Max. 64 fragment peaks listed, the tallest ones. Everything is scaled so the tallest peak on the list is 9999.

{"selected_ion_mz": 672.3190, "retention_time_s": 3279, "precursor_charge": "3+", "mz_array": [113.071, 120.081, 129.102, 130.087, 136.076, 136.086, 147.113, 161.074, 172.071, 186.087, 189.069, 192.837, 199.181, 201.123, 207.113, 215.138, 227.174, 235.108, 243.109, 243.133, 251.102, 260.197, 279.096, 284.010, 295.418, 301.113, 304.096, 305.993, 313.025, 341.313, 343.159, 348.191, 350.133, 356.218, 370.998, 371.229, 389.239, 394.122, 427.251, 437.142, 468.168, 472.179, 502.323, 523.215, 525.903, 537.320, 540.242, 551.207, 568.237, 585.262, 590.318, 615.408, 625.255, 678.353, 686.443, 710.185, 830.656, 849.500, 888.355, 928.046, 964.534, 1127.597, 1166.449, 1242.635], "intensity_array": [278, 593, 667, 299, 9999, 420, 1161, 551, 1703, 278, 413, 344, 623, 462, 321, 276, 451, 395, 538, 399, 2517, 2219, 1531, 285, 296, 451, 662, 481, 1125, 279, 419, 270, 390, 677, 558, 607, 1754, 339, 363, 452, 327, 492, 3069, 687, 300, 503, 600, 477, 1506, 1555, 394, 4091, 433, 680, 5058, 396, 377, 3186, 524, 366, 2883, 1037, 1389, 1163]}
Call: GNANDIGMDYDYALLELK
Confidence: 99%
Modified residues: none | Formula: C88H135N21O31S | Monoisotopic mass: 2013.9354 Da | Error: -0.1 ppm | Share of listed intensity explained: 84% | Bonds covered: 14 of 17 | From protein: Serine protease 23 (PRSS23, O95084) | Taxon: Homo sapiens
Ion assignments:
ion	m/z
imm. Y	136.076
y6	686.443
y5	615.408
y7	849.500
y4	502.323
y8	964.534
DY-CO internal	251.102
y2	260.197
y3	389.239
b2	172.071
b6	585.262
DY internal	279.096
b6-NH3	568.237
b11	1166.449
y10	1242.635
y1	147.113
y9	1127.597
LLE internal	356.218
y1-H2O	129.102
GMD internal	304.096
LL-CO internal	199.181
y3-H2O	371.229
GM-CO internal	161.074
b3	243.109
b9	888.355
b5	472.179
LL internal	227.174
AND internal	301.113
b7-NH3	625.255
NDI internal	343.159
GM internal	189.069
LE internal	243.133
YA internal	235.108
DYA internal	350.133
DYD internal	394.122
YA-CO internal	207.113
y1-NH3	130.087
NA internal	186.087
LE-CO internal	215.138
YAL internal	348.191

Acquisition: Origin (species): Homo sapiens. Cleaved with trypsin. Fragmentation mode: HCD.